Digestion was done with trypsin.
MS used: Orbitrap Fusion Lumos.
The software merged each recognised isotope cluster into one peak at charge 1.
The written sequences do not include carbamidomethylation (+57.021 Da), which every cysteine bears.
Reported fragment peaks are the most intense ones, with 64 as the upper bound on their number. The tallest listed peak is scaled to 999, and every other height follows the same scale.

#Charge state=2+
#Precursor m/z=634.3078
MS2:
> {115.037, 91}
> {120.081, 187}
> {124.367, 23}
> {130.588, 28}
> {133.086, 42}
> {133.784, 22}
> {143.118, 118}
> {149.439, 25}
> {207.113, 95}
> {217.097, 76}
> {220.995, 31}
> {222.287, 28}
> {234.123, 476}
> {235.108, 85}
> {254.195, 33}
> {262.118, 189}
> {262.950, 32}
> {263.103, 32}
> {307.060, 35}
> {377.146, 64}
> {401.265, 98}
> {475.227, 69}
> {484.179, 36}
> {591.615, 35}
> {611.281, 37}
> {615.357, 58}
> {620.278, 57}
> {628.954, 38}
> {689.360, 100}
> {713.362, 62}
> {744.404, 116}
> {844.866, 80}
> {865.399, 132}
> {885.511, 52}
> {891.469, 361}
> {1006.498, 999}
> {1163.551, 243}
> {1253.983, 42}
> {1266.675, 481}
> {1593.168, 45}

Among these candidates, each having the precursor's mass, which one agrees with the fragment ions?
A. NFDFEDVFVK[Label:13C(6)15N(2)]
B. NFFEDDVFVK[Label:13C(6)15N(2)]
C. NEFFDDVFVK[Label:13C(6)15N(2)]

A, NFDFEDVFVK[Label:13C(6)15N(2)]. The b and y ion matches total 8 for A, 5 for B and 3 for C.

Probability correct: 0.99
Matched peaks:
ion	m/z
y2+	254.20
y3+	401.27
y5+	615.36
y6+	744.40
y7+	891.47
y8+	1006.50
b2+	262.12
b3+	377.15
a2+	234.12
internal FD-CO	235.11
internal FD	263.10
immonium F	120.08